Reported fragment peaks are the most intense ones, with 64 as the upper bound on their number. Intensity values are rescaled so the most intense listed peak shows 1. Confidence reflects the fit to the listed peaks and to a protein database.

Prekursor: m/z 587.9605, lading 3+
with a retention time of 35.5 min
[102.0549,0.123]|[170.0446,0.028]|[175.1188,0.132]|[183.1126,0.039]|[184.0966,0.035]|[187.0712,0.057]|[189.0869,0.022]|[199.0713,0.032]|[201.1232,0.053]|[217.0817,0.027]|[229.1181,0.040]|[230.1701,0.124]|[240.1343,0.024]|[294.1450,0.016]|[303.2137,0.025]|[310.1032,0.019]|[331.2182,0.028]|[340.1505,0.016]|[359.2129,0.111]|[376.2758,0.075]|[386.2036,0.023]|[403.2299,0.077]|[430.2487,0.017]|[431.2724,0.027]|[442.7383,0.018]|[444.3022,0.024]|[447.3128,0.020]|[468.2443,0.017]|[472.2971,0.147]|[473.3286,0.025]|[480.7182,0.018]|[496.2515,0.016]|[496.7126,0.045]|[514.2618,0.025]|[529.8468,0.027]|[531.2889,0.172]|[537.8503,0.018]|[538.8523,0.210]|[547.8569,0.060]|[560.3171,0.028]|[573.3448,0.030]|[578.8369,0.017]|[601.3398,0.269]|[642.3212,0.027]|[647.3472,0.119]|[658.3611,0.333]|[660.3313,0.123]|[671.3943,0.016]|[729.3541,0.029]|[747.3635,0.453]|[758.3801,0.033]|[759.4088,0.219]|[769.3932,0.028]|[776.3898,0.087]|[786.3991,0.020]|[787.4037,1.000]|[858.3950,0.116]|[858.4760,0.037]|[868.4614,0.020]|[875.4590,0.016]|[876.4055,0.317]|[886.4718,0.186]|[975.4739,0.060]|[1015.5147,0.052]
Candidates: {"(+229.16)-ELEGEVESEQK(+100.02)R": "good"}
Modified residues: a TMT 6/10/11-plex tag on the N-terminus and succinylation on K11
Molecular formula: C70[13C]4H121N18[15N]O30
Theoretical neutral mass: 1760.8631 Da
Share of listed intensity explained: 80%
Peak identities: [(175.1188, "y1"), (403.2299, "y2"), (531.2889, "y3"), (660.3313, "y4"), (747.3635, "y5"), (876.4055, "y6"), (975.4739, "y7"), (359.2129, "b1"), (472.2971, "b2"), (601.3398, "b3"), (658.3611, "b4"), (787.4037, "b5"), (886.4718, "b6"), (1015.5147, "b7"), (386.2036, "y2-17"), (514.2618, "y3-17"), (642.3212, "y4-18"), (729.3541, "y5-18"), (858.3950, "y6-18"), (769.3932, "b5-18"), (868.4614, "b6-18"), (331.2182, "a1"), (444.3022, "a2"), (573.3448, "a3"), (759.4088, "a5"), (858.4760, "a6"), (187.0712, "EG internal"), (189.0869, "ES-28 internal"), (199.0713, "ES-18 internal"), (201.1232, "EV-28 internal"), (217.0817, "ES internal"), (229.1181, "EV internal"), (102.0549, "imm. E"), (230.1701, "cleaved tag")]

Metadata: This one is from Mus musculus. Sample conditions: strain: C57BL/6J; material: quadriceps muscle; extract: TiO2 phosphopeptide enrichment (acetyl-lysine flow-through); sex: male; mixed groups: young, aged, aged + Corylin, pooled reference. Enzymatic digestion was performed using trypsin. What were the spectra measured on? Orbitrap Fusion Lumos.